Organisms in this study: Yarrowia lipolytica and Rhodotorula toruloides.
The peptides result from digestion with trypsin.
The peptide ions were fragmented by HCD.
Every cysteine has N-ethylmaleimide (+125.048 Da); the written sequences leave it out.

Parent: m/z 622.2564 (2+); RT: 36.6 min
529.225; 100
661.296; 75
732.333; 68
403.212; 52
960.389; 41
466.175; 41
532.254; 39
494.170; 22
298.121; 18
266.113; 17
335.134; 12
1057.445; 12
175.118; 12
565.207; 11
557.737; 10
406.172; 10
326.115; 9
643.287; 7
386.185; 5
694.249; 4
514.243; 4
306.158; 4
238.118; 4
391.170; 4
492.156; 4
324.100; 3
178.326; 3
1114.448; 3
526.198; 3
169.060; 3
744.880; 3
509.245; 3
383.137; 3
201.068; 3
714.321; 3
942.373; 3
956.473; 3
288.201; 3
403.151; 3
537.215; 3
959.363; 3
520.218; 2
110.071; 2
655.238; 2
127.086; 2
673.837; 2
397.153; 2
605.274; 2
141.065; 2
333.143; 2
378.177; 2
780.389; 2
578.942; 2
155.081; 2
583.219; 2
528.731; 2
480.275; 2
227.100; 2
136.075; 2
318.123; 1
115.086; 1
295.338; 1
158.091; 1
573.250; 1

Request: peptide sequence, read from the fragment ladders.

A neutral mass of 1242.498 Da follows from the precursor at m/z 622.2564 with charge 2+.

y series (read from the C-terminus; start 19.018, water plus a proton):
y1 175.118: +156.100 = R
y2 306.158: +131.040 = M
y3 403.212: +97.054 = P
y4 532.254: +129.042 = E
y5 661.296: +129.042 = E
y6 732.333: +71.037 = A
y7 960.389: +228.056 = C(+125.05)
y8 1057.445: +97.056 = P
Remaining mass between the last y ion and MH+: 186.06 = a gap (could be W, or A + D, or E + G, in either order)

The steps fix (186.06 Da)PCAEEPMR, where a mass stands for residues that they leave open.

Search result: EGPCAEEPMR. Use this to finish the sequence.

EG weighs 186.064, for the gap of 186.06.
Peptide mass: 1242.501 Da (calculated).

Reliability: high
Ions assigned: y8^2 at 529.23 | y5 at 661.30 | y6 at 732.33 | y3 at 403.21 | y7 at 960.39 | y4 at 532.25 | b4-H2O at 494.17 | PC-CO internal at 298.12 | b3-H2O at 266.11 | y8 at 1057.45 | y1 at 175.12 | b5-H2O at 565.21 | y9^2 at 557.74 | PC internal at 326.12 | y5-H2O at 643.29 | y3-NH3 at 386.19 | b6-H2O at 694.25 | y4-H2O at 514.24 | y2 at 306.16 | PCAE internal at 526.20 | b2-H2O at 169.06 | GPC internal at 383.14 | y6-H2O at 714.32 | y7-H2O at 942.37 | y8-H2O^2 at 520.22 | PCAEE internal at 655.24 | GP-CO internal at 127.09 | PCA internal at 397.15 | GP internal at 155.08 | b5 at 583.22 | y1-NH3 at 158.09